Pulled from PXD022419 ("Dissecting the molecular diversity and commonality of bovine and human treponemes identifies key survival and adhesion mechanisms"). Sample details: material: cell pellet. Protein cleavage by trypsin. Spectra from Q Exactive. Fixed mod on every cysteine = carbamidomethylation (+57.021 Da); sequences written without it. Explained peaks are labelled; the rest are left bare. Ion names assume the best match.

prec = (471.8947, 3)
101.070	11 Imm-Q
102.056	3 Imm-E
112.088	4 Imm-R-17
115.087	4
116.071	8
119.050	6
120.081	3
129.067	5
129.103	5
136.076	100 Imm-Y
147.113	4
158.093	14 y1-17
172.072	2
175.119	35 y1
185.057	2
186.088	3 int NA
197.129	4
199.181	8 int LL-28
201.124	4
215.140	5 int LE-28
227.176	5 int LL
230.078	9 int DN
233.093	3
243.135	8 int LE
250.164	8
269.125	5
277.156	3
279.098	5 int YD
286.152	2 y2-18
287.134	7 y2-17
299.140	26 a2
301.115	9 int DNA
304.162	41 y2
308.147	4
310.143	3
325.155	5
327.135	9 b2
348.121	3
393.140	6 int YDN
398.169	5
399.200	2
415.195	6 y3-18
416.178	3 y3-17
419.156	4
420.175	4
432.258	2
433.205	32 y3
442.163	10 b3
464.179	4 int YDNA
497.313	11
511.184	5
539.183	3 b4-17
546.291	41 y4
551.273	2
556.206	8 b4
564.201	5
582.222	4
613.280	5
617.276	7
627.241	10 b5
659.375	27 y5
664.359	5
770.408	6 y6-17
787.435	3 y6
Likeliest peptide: YYDNAQLLEER
Posterior probability: 99%
Mods: none; Elemental formula: C62H92N16O22; Calculated mass: 1412.6572 Da; Error: +3.6 ppm; Explained intensity: 76%; Source protein: Cytoplasmic filament protein A (HMPREF9195_01618, A0AA87TEN0); Residues: 392-402; Observed mass: 1412.662 Da; Order not fixed by the main ion series: none